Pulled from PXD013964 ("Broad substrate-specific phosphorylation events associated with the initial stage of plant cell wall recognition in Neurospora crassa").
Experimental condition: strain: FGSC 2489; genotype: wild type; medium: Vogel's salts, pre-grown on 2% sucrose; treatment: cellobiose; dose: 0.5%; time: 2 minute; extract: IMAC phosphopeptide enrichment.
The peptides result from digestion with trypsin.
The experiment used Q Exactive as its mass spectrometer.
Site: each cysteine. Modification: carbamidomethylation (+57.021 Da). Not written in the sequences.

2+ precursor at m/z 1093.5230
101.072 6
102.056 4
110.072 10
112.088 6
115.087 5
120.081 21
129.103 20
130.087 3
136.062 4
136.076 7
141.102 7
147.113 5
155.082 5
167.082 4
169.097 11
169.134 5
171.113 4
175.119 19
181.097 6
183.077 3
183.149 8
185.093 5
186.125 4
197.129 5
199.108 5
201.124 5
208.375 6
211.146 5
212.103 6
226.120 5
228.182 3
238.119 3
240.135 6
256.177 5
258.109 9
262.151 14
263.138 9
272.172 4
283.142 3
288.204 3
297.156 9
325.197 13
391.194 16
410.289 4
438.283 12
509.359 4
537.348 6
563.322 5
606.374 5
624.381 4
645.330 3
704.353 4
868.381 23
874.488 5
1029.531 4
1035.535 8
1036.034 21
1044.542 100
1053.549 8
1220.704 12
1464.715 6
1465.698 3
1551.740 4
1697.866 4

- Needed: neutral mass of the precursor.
  2185.031 Da, the result of (m/z minus 1.00728) times 2.

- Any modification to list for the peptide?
  Yes. Modification(s): phosphorylation on S3.

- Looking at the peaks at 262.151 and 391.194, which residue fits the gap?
  Gap of 129.043 observed, consistent with residue mass 129.043 for glutamate (E).

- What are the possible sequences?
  {"RVS[+79.9663]IVSPLSLADSFQDESR": "near certain, 99%"}

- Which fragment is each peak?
  175.119 → y1
262.151 → y2
391.194 → y3
868.381 → y7
1551.740 → y14
256.177 → b2
325.197 → b3-H3PO4
438.283 → b4-H3PO4
537.348 → b5-H3PO4
624.381 → b6-H3PO4
704.353 → b6-H2O
1220.704 → b12-H3PO4
228.182 → a2
1044.542 → prec-H3PO4 2+
167.082 → int(SP-H2O)
183.149 → int(PL-CO)
185.093 → int(SP)
201.124 → int(LS)
211.146 → int(PL)
101.072 → Q immonium
102.056 → E immonium
112.088 → R-NH3 immonium
120.081 → F immonium

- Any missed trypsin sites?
  1 found, after R1.